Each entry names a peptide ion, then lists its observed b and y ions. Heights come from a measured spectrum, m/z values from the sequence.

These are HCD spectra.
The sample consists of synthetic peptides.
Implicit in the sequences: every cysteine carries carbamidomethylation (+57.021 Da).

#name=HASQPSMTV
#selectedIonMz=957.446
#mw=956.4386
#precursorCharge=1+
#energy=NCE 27
#m/z	I	assignment
424.194	100	b4
534.259	66	y5
739.319	33	b7
209.103	22	b2
840.367	20	b8
749.350	14	y7
662.318	13	y6
608.279	9	b6
296.135	5	b3

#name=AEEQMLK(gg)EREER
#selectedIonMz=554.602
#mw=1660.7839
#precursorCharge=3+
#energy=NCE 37
#m/z	I	assignment
731.359	100	y10^2+
602.809	63	y8^2+
666.838	48	y9^2+
201.087	40	b2
537.289	36	y7^2+
304.162	29	y2
175.119	26	y1
480.746	19	y6^2+
795.881	10	y11^2+
433.204	9	y3
295.156	5	y4^2+
330.130	5	b3
359.678	5	y5^2+
589.305	5	y4
944.451	5	b7

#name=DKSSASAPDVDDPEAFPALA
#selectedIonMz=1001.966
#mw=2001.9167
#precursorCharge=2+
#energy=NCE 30
#m/z	I	assignment
371.229	100	y4
647.299	23	b7
1188.501	20	b12
203.139	19	y2
518.297	17	y5
1632.702	16	b16
1485.634	10	b15
958.448	9	b10
743.321	8	b15^2+
1073.475	8	b11
816.855	7	b16^2+
707.802	6	b14^2+
576.262	5	b6
744.352	5	b8
815.430	5	y8
865.381	5	b17^2+
274.176	4	y3
489.230	4	b5
859.379	4	b9
1414.597	4	b14
1356.632	3	y13
244.129	2	b2
643.281	2	b13^2+
930.457	2	y9
944.452	2	y19^2+
331.161	1	b3
418.193	1	b4
589.334	1	y6
900.900	1	b18^2+
957.442	1	b19^2+

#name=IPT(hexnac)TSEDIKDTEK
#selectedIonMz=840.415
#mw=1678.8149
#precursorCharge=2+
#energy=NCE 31
#m/z	I	assignment
211.144	100	b2
1064.511	86	y9
1165.558	85	y10
377.203	77	y3
733.409	76	y6
620.325	73	y5
492.230	56	y4
848.436	50	y7
583.283	27	y10^2+
977.479	27	y8
147.113	24	y1

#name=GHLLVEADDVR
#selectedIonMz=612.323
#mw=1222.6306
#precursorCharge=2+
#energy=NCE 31
#m/z	I	assignment
195.088	100	b2
308.172	82	b3
274.187	66	y2
916.473	38	y8
1029.557	32	y9
803.389	29	y7
421.256	21	b4
704.321	20	y6
520.324	10	b5
575.278	10	y5
389.214	9	y3
175.119	6	y1
583.812	3	y10^2+
649.367	3	b6
950.458	3	b9
504.241	2	y4